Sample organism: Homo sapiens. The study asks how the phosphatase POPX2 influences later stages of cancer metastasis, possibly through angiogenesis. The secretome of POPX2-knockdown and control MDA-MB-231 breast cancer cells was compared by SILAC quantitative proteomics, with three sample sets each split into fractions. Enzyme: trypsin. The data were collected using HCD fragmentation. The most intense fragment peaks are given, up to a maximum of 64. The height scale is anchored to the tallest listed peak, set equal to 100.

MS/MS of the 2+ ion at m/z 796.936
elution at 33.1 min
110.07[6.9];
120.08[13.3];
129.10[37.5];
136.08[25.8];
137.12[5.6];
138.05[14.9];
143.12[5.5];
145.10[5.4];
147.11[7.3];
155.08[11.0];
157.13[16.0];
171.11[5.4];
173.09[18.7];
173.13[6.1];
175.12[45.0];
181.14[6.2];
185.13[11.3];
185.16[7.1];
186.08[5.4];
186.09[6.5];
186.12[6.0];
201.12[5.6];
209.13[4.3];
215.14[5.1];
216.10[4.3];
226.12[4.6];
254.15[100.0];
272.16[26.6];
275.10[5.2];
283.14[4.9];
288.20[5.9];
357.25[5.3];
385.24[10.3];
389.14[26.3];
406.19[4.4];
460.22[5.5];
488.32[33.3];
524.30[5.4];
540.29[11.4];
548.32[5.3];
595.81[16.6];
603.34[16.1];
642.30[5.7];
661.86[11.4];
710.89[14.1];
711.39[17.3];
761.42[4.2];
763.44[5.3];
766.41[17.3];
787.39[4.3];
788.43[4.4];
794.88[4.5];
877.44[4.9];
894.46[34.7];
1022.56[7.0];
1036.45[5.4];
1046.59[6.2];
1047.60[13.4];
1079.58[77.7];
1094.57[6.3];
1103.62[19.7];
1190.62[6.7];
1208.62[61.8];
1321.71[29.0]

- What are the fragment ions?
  {"136.08": "imm Y", "145.10": "a2", "155.08": "b2-H2O", "173.09": "b2", "173.13": "TV-CO internal", "175.12": "y1", "186.12": "GK internal", "201.12": "TV internal", "254.15": "b3-H2O", "272.16": "b3", "288.20": "y2", "357.25": "a4", "385.24": "b4", "488.32": "y4", "540.29": "y9++", "595.81": "y10-H2O++", "603.34": "y5", "710.89": "y12++", "711.39": "y12++ iso1", "761.42": "y13++", "766.41": "y6", "788.43": "parent-NH3++", "877.44": "y7-NH3", "894.46": "y7", "1022.56": "y8", "1079.58": "y9", "1190.62": "y10-H2O", "1208.62": "y10", "1321.71": "y11"}

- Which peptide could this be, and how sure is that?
  ATVIEGKQYDSILR
Confidence in the match: firm, 99%

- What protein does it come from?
  Calsyntenin-1 (CLSTN1, O94985), residues 171 to 184.

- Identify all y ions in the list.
  y1, y2, y4, y5, y6, y7, y8, y9, y10, y11, y12 and y13.

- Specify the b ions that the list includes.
  b2, b3 and b4.

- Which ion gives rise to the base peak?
  The ion at m/z 254.15 is b3-H2O, corresponding to the first 3 residues (ATV), charge 1+ after loss of water.